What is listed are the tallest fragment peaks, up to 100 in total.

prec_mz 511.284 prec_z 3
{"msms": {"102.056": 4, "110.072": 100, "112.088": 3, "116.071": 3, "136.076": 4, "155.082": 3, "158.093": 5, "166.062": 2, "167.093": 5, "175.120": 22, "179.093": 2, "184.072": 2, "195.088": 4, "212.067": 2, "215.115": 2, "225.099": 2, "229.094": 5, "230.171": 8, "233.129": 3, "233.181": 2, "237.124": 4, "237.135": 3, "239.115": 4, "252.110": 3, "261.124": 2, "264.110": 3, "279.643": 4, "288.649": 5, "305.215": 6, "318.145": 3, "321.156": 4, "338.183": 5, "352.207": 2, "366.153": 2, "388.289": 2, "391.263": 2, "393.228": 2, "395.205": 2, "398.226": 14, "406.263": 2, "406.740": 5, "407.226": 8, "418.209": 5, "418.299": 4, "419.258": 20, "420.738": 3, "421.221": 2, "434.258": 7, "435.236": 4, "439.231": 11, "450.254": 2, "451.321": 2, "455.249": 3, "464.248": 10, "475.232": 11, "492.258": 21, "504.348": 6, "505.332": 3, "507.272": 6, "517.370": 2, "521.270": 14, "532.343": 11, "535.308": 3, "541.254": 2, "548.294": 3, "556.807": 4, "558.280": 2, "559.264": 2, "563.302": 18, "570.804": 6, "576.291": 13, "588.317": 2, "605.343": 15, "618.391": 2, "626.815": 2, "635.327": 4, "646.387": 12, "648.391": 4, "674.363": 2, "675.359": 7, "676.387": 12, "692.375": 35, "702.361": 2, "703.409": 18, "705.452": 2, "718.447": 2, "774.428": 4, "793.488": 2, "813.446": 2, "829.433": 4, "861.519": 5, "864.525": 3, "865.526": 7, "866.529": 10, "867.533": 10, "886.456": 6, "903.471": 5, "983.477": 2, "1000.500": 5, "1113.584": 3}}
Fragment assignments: 110.072 is immonium H | 112.088 is immonium R-NH3 | 136.076 is immonium Y | 155.082 is internal GP | 158.093 is y1-NH3 | 167.093 is internal GH-CO | 175.120 is y1 | 195.088 is internal GH | 225.099 is internal HS | 233.129 is internal PY-CO | 261.124 is internal PY | 305.215 is tag ion | 318.145 is internal GPY | 321.156 is y2-NH3 | 338.183 is y2 | 391.263 is a1 | 395.205 is internal GHSI | 418.209 is y3-NH3 | 419.258 is b1 | 420.738 is b5 2+ | 435.236 is y3 | 455.249 is b6-H2O 2+ | 464.248 is b6 2+ | 475.232 is y4-NH3 | 492.258 is y4 | 504.348 is a2 | 532.343 is b2 | 548.294 is y10-H2O 2+ | 588.317 is y5-NH3 | 605.343 is y5 | 618.391 is a3 | 646.387 is b3 | 674.363 is y6-H2O | 692.375 is y6 | 703.409 is b4 | 829.433 is y7 | 886.456 is y8 | 983.477 is y9-NH3 | 1000.500 is y9 | 1113.584 is y10
Hits:
1) [TMTpro]-NLNGHSIGPYR	very high
PTMs: a TMTpro tag on the N-terminus; Elemental formula: C61[13C]7H107N19[15N]2O19; Calculated mass: 1530.8228 Da; Order not shown by the fragments: none

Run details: The biological material was derived from Mus musculus. Recorded for this sample: material: heart tissue; fraction: 40. The proteins had been digested by trypsin. Precursors were fragmented using HCD; instrument: Q Exactive HF.